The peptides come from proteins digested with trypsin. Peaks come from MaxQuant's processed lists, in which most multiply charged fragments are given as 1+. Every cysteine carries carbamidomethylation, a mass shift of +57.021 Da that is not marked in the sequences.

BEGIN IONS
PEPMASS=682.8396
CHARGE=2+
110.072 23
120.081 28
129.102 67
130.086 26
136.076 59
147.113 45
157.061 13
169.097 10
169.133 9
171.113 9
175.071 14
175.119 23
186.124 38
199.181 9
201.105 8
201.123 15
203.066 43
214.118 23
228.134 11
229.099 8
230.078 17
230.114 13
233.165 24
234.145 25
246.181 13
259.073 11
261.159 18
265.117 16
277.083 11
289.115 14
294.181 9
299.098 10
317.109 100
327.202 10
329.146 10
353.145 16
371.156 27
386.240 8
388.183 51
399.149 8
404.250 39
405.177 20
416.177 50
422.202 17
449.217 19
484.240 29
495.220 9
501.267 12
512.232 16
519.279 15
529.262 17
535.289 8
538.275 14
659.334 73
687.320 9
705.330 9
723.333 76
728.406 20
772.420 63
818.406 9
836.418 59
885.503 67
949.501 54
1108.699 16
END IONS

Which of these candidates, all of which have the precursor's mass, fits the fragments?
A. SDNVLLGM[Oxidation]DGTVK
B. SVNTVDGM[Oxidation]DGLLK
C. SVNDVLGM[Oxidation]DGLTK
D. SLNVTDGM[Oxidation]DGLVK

Option A: SDNVLLGM[Oxidation]DGTVK. Matches among the b and y ions: 11 for A, 2 for B, 3 for C and 4 for D.

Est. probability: 99%
Peaks accounted for:
- b3, 317.109
- y7, 723.333
- y7-CH4SO, 659.334
- y1-H2O, 129.102
- y9-CH4SO, 885.503
- y8-CH4SO, 772.420
- y8, 836.418
- y9, 949.501
- a4, 388.183
- b4, 416.177
- y1, 147.113
- b2, 203.066
- y4, 404.250
- y1-NH3, 130.086
- b5, 529.262
- b5-NH3, 512.232
- y5, 519.279
- a3, 289.115
- a2, 175.071
- y2, 246.181
- y5-H2O, 501.267
- b3-H2O, 299.098
- internal DNV, 329.146
- internal NVL, 327.202
- y8-H2O, 818.406
- y7-H2O, 705.330
- b4-NH3, 399.149
- y4-H2O, 386.240